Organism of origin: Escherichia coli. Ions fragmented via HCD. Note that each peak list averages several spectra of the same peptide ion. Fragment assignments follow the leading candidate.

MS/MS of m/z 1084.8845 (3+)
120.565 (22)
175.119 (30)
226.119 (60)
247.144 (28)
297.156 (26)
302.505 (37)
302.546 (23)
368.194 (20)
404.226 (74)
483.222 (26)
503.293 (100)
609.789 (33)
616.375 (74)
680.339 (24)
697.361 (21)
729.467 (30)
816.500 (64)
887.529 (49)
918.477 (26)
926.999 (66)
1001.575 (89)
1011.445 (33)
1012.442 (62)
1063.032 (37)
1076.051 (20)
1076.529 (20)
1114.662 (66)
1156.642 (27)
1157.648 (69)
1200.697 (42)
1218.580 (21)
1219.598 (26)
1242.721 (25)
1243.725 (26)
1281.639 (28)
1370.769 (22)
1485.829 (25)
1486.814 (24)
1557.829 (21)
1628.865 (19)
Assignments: {"175.119": "y1", "226.119": "internal PQ", "297.156": "internal PQA", "368.194": "internal PQAA", "404.226": "y3", "483.222": "internal PQAAD", "503.293": "y4", "616.375": "y5", "680.339": "b6-17", "697.361": "b6", "729.467": "y6", "816.500": "y7", "887.529": "y8", "918.477": "y17-17(2+)", "926.999": "y17(2+)", "1001.575": "y9", "1114.662": "y10", "1242.721": "y11", "1243.725": "y11+i", "1370.769": "y12", "1485.829": "y13", "1486.814": "y13+i"}
Likeliest peptide: VQNNQISGGQLGGM[+15.9949]PQAADQQLNASIIVQTR, probable, 90%
Modified residues: oxidation on M14 | Elemental formula: C134H226N44O48S | Matched intensity: 63% | Protein: Multidrug resistance protein MdtF (mdtF, P37637) | Position in protein: 209-239 | Order not shown by the fragments: V1-I6, S7-M14, P15-A18, Q29-T30